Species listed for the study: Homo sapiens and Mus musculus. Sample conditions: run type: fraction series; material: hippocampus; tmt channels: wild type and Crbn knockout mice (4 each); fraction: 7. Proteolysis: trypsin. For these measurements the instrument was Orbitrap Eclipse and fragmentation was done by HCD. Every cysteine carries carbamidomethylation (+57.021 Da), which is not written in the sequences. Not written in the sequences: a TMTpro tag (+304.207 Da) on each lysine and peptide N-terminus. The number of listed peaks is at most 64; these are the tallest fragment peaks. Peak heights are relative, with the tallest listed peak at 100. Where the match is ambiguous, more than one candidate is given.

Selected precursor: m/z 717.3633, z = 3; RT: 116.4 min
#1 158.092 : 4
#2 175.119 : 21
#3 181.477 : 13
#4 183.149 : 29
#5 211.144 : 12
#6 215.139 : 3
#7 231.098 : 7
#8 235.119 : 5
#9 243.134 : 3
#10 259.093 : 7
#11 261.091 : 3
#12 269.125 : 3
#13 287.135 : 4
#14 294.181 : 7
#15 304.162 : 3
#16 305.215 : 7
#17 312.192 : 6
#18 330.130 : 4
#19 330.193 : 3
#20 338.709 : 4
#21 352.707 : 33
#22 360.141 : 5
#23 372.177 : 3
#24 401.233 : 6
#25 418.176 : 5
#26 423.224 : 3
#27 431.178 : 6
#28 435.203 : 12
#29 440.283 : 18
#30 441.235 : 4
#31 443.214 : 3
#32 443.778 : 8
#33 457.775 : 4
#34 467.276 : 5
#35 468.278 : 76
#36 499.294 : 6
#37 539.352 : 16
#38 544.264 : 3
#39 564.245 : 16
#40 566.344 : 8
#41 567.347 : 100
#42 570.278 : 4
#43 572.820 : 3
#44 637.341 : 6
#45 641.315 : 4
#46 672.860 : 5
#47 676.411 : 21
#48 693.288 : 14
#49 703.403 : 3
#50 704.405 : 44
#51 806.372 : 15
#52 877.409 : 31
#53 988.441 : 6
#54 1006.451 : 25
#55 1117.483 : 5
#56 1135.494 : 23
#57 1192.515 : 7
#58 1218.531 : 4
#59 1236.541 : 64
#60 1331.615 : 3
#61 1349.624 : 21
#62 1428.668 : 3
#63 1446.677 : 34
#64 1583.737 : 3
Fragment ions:
158.092 y_1-NH3
175.119 y_1
183.149 int(PL-CO)
211.144 int(PL)
215.139 int(LT)
231.098 int(TE)
235.119 int(HP)
243.134 int(IE)
259.093 int(EE)
261.091 int(EM)
287.135 y_2-NH3
294.181 int(PLT-H2O)
304.162 y_2
305.215 intact tag
312.192 int(PLT)
330.130 int(EEA)
352.707 b_3 2+
360.141 int(TEE)
372.177 int(IEE)
401.233 b_4 2+
418.176 y_3-NH3
431.178 int(TEEA)
435.203 y_3
440.283 a_1
441.235 int(PLTE)
443.214 int(EEAI)
457.775 b_5 2+
468.278 b_1
499.294 b_6-H2O 2+
539.352 a_2
564.245 y_4
567.347 b_2
570.278 int(PLTEE)
572.820 b_7 2+
637.341 b_8 2+
641.315 int(PLTEEA)
672.860 b_9 2+
676.411 a_3
693.288 y_5
704.405 b_3
806.372 y_6
877.409 y_7
988.441 y_8-H2O
1006.451 y_8
1117.483 y_9-H2O
1135.494 y_9
1218.531 y_10-H2O
1236.541 y_10
1331.615 y_11-H2O
1349.624 y_11
1428.668 y_12-H2O
1446.677 y_12
1583.737 y_13
Potential peptides:
  YVHPLTEEAIEEMER (confidence 0.99)
Molecular formula: C88[13C]7H149N21[15N]2O31S
Precursor error: -0.3 ppm
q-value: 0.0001
Stretches of unproven order: none